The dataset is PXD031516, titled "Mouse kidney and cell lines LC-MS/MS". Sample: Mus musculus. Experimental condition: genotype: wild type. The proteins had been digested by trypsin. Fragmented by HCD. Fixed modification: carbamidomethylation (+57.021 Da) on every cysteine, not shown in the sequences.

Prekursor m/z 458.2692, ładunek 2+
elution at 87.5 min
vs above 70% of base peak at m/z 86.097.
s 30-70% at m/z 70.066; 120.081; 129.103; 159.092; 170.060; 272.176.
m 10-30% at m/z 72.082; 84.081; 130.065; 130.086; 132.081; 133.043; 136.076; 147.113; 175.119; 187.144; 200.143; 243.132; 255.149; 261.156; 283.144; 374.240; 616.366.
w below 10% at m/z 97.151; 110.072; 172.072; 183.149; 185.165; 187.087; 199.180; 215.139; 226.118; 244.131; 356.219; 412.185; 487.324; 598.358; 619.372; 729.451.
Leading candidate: WLEILNK - almost certain
PTMs: none; Elemental formula: C44H70N10O11; Calculated mass: 914.5226 Da; Intensity explained: 53%; Bonds covered: 6 of 6; Protein: Rho guanine nucleotide exchange factor 28 (Arhgef28, P97433); Protein positions: 1051-1057; Precursor neutral mass: 914.524 Da; Order taken from the database: none
Ion assignments: 84.081 -> imm. K-NH3, 86.097 -> imm. L/I, 129.103 -> y1-H2O, 130.086 -> y1-NH3, 147.113 -> y1, 159.092 -> imm. W, 215.139 -> int LE-CO, 243.132 -> int LE, 244.131 -> y2-NH3, 261.156 -> y2, 272.176 -> a2, 356.219 -> int LEI, 374.240 -> y3, 487.324 -> y4, 598.358 -> y5-H2O, 616.366 -> y5, 729.451 -> y6